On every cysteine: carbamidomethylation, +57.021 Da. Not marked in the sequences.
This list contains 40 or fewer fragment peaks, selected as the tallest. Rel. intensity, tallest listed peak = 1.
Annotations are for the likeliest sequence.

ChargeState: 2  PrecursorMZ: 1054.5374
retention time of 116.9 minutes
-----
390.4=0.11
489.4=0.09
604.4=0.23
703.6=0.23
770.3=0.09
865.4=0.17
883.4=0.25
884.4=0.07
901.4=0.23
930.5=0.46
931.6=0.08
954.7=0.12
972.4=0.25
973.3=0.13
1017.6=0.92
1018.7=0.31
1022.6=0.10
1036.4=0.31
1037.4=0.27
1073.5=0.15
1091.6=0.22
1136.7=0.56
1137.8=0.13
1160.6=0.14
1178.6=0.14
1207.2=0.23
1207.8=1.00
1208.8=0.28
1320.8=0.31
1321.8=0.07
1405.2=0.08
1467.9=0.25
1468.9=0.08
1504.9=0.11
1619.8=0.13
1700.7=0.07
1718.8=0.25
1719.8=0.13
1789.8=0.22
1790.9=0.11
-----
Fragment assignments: 703.6 [y7+], 1207.8 [y12+], 604.4 [y12++], 1619.8 [y16+], 489.4 [b4+], 901.4 [b8+], 883.4 [b8-H2O+], 1208.8 [y12+ 13C]
Peptide matches:
1. VNFKNGLQSSDQSGVSKANK 0.60
Measured neutral mass: 2107.060 Da

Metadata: Sample from Saccharomyces cerevisiae. Sample details: material: mother cells; treatment: alpha-factor synchronization; time: one cell cycle after G1 release; fraction: fraction 3. For digestion, trypsin was used. Measured on LTQ Orbitrap. Fragment m/z values are accurate only to about 0.5.